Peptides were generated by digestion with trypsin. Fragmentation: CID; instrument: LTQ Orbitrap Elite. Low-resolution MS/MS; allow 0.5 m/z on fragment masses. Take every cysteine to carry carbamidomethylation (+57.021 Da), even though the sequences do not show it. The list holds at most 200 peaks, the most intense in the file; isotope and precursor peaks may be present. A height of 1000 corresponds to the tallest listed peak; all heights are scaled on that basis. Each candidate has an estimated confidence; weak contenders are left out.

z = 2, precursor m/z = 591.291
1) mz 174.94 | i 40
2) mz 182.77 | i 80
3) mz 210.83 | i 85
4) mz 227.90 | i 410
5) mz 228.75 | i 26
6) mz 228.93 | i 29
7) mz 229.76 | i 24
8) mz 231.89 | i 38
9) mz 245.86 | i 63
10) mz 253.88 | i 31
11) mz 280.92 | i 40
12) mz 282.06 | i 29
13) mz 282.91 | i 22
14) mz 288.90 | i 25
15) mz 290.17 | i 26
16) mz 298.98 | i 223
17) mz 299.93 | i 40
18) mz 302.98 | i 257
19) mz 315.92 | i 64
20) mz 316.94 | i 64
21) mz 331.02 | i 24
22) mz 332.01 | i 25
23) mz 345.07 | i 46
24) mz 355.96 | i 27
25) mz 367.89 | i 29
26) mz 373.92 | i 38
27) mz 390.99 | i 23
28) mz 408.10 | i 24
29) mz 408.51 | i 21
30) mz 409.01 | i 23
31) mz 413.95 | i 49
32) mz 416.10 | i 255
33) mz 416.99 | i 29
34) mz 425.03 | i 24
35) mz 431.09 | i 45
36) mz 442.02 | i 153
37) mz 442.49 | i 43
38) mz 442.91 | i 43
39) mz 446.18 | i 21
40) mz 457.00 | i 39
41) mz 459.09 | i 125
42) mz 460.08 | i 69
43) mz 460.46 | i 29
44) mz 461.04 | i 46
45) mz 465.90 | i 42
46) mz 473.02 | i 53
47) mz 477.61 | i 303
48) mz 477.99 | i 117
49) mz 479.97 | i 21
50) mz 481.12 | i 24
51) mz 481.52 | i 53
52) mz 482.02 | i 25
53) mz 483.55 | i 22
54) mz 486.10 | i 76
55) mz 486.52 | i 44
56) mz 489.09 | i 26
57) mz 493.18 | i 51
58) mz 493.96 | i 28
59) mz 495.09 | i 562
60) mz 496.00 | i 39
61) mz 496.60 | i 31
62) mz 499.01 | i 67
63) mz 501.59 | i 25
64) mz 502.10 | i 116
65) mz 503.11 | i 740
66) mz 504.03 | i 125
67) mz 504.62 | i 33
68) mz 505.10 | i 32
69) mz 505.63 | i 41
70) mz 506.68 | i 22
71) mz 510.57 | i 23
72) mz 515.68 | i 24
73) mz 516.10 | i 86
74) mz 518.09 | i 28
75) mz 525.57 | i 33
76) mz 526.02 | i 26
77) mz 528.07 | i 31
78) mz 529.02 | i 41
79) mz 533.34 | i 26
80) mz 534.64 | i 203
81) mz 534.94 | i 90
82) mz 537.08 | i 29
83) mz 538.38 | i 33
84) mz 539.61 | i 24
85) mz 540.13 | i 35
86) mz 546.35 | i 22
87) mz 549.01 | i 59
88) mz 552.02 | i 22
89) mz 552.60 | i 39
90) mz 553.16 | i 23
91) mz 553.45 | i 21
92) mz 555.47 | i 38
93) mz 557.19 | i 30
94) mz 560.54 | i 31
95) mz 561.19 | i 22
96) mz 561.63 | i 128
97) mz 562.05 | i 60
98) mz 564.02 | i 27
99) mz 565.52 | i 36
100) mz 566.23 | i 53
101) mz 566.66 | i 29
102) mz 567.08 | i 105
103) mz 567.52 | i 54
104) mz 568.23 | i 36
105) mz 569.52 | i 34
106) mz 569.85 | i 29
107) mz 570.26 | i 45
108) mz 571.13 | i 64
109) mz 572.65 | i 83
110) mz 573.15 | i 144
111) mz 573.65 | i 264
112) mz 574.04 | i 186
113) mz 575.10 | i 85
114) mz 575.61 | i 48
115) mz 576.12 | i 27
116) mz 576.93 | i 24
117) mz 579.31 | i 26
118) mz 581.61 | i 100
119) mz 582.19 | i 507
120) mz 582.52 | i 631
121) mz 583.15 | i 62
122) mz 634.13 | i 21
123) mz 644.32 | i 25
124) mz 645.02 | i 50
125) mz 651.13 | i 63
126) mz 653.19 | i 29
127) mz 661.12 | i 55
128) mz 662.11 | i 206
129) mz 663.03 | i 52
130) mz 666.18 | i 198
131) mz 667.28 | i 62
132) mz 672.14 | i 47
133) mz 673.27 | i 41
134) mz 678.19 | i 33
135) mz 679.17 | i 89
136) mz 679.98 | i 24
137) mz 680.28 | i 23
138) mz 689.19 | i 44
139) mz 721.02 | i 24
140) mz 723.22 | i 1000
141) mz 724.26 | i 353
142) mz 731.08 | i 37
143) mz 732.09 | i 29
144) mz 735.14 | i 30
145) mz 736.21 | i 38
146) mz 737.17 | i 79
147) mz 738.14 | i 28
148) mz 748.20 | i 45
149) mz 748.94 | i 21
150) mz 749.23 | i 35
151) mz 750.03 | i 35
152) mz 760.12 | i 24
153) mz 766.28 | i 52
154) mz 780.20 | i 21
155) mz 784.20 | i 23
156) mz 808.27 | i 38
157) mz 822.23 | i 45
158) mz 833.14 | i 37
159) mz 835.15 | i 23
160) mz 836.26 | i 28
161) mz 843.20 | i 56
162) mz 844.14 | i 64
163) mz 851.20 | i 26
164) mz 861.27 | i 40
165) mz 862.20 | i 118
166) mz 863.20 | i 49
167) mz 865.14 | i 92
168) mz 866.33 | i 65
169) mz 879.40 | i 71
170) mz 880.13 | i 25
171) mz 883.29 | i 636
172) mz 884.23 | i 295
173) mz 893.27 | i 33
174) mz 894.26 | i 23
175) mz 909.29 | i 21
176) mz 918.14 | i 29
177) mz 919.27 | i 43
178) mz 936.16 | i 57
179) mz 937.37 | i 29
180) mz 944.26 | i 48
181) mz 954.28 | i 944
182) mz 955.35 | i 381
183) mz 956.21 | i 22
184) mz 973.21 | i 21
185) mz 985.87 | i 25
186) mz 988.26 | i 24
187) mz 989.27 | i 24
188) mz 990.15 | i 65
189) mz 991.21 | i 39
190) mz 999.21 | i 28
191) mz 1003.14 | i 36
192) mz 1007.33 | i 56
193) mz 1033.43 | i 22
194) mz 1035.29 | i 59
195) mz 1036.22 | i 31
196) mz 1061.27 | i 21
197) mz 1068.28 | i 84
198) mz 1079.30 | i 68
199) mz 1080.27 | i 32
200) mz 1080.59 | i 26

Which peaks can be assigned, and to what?
174.94 y1+; 302.98 y3+; 416.10 y4+; 503.11 y5+; 666.18 y6+; 723.22 y7+; 883.29 y8+; 954.28 y9+; 477.61 y9++; 1068.28 y10+; 534.64 y10++; 227.90 b2+; 298.98 b3+; 459.09 b4+; 516.10 b5+; 679.17 b6+; 1007.33 b10+; 210.83 b2-NH3+; 442.02 b4-NH3+; 499.01 b5-NH3+; 661.12 b6-H2O+; 662.11 b6-NH3+; 748.20 b7-H2O+; 861.27 b8-H2O+; 862.20 b8-NH3+; 919.27 b9-NH3+; 431.09 a4+; 582.52 precursor-H2O++; 416.99 y4+ 13C; 504.03 y5+ 13C; 663.03 b6-NH3+ 13C; 667.28 y6+ 13C; 679.98 b6+ 13C; 724.26 y7+ 13C; 863.20 b8-NH3+ 13C; 884.23 y8+ 13C; 955.35 y9+ 13C

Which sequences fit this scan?
LNACGYSLGAR - 99%

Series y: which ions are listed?
y1, y3, y4, y5, y6, y7, y8, y9 and y10.